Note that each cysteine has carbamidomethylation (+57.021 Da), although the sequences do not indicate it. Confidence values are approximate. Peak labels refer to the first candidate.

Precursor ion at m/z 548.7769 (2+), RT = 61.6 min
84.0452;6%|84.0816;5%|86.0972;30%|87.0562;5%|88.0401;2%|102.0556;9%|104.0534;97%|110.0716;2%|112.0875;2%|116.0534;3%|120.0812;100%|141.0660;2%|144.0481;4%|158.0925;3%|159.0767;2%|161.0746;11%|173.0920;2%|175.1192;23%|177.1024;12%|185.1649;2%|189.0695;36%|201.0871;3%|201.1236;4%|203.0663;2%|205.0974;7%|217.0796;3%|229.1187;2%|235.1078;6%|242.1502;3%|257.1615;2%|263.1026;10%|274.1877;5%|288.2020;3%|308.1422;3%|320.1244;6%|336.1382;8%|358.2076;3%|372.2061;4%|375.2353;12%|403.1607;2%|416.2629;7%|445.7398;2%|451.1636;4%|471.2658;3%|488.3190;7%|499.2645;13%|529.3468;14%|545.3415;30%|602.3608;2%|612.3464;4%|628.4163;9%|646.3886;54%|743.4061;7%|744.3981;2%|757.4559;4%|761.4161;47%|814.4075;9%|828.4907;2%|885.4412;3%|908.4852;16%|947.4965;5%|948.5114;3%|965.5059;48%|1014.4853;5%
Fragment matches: 175.1192: y_1 | 274.1877: y_2 | 375.2353: y_3 | 488.3190: y_4 | 545.3415: y_5 | 646.3886: y_6 | 761.4161: y_7 | 908.4852: y_8 | 965.5059: y_9 | 189.0695: b_2 | 336.1382: b_3 | 451.1636: b_4 | 158.0925: y_1-NH3 | 257.1615: y_2-NH3 | 358.2076: y_3-NH3 | 743.4061: y_7-H2O | 372.2061: y_7-H2O^2 | 445.7398: y_8-H2O^2 | 947.4965: y_9-H2O | 161.0746: a_2 | 308.1422: a_3 | 141.0660: internal-TG-H2O | 159.0767: internal-TG | 177.1024: internal-GF-CO | 201.1236: internal-TV | 205.0974: internal-GF | 235.1078: internal-FD-CO | 263.1026: internal-FD | 320.1244: internal-GFD | 86.0972: immonium L/I | 88.0401: immonium D | 104.0534: immonium M | 112.0875: immonium R-NH3 | 120.0812: immonium F
Rank 1: MGFDTGLTVR
How sure: very strong, 99%
PTMs: none | Chemical formula: C47H77N13O15S | Error: +0.9 ppm | Matched intensity: 82% | Bonds covered: 9 of 9 | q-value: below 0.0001 | Residues whose order the peaks leave open: none
Looks chimeric with: RVNELSDAEVLQIR, charge 3, m/z 547.97; its peaks: 288.2020: y_2 | 416.2629: y_3 | 499.2645: b_4 | 529.3468: y_4 | 612.3464: b_5 | 628.4163: y_5 | 757.4559: y_6 | 814.4075: b_7 | 828.4907: y_7 | 885.4412: b_8 | 1014.4853: b_9

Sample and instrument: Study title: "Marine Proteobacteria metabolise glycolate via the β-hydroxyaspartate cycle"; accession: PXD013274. The origin of the sample is Paracoccus denitrificans PD1222. The sample was digested using trypsin. The measurements were made on Q Exactive.